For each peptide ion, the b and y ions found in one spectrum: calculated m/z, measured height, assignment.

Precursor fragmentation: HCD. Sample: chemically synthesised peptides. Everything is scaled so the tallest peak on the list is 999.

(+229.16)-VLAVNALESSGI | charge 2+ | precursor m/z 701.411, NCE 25
132.1019 77 y1
189.1234 184 y2
276.1554 215 y3
329.2386 46 b1
363.1874 292 y4
442.3227 77 b2
492.2300 138 y5
513.3598 92 b3
612.4282 215 b4
726.4711 277 b5
797.5082 999 b6
910.5923 599 b7
1039.6349 599 b8
1126.6670 184 b9

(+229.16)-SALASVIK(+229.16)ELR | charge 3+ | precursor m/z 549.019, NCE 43
175.1190 799 y1
288.2030 999 y2
317.2022 270 b1
387.7554 20 y4^2
388.2393 380 b2
417.2456 70 y3
444.2974 30 y5^2
493.8316 30 y6^2
501.3234 360 b3
537.3477 50 y7^2
572.3605 340 b4
572.8662 70 y8^2
614.9051 230 b8^2
629.4082 70 y9^2
659.3926 360 b5
664.9268 110 y10^2
679.4264 310 b9^2
735.9684 110 b10^2
758.4610 180 b6
774.5035 50 y4
871.5450 90 b7
887.5876 50 y5
986.6560 30 y6
1073.6880 80 y7
1144.7251 90 y8
1257.8092 20 y9

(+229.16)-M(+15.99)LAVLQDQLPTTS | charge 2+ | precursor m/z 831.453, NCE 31
207.0975 160 y2
308.1452 70 y3
377.2056 20 b1
405.1980 999 y4
490.2897 50 b2
518.2820 80 y5
561.3268 150 b3
660.3952 599 b4
773.4792 370 b5
901.5378 130 b6
1016.5648 150 b7
1144.6234 380 b8
1257.7074 440 b9

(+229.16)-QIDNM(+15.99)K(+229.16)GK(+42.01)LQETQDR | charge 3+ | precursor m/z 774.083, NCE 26
175.1190 999 y1
290.1459 40 y2
358.2288 250 b1
418.2045 40 y3
471.3128 140 b2
519.2521 290 y4
586.3398 839 b3
602.8417 130 b6^2
631.3524 50 b7^2
648.2947 70 y5
700.3827 80 b4
716.4052 220 b8^2
737.4148 120 y10^2
772.9471 190 b9^2
776.3533 110 y6
836.9764 260 b10^2
867.9539 529 y12^2
889.4374 70 y7
901.4977 130 b11^2
982.0095 80 y14^2
1073.5643 360 b14^2
1116.5643 80 y9